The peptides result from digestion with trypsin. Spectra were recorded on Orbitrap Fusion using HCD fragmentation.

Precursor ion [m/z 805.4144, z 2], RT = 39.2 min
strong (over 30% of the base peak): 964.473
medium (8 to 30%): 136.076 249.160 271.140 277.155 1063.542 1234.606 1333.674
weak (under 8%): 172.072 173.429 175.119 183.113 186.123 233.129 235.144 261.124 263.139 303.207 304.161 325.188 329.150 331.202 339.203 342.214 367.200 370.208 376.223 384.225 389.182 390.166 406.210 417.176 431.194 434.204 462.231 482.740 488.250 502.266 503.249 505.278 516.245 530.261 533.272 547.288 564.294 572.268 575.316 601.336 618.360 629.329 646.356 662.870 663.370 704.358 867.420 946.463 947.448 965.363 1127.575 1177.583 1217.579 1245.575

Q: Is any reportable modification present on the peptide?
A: No modification to report.

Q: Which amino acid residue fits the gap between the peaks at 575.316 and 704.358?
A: A gap of 129.042 fits glutamate (E), residue mass 129.043.

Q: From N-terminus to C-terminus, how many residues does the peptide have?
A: A total of 14 residues.

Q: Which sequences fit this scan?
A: IYVGNVPYEISAER
Chance of being right: 0.99

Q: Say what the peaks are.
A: 136.076 = Y immonium; 172.072 = int GN; 175.119 = y1; 233.129 = int PY-CO; 235.144 = int YV-CO; 249.160 = a2; 261.124 = int PY; 263.139 = int YV; 271.140 = int VGN; 277.155 = b2; 304.161 = y2; 370.208 = int VGNV; 376.223 = b3; 390.166 = int PYE; 434.204 = int YVGN; 462.231 = y4; 482.740 = y8++; 503.249 = int PYEI; 530.261 = b5-NH3; 547.288 = b5; 575.316 = y5; 618.360 = a6; 629.329 = b6-NH3; 646.356 = b6; 704.358 = y6; 867.420 = y7; 946.463 = y8-H2O; 947.448 = y8-NH3; 964.473 = y8; 1063.542 = y9; 1177.583 = y10; 1217.579 = y11-NH3; 1234.606 = y11; 1333.674 = y12

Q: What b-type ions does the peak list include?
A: b2, b3, b5 and b6.

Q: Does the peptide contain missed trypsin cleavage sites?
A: No.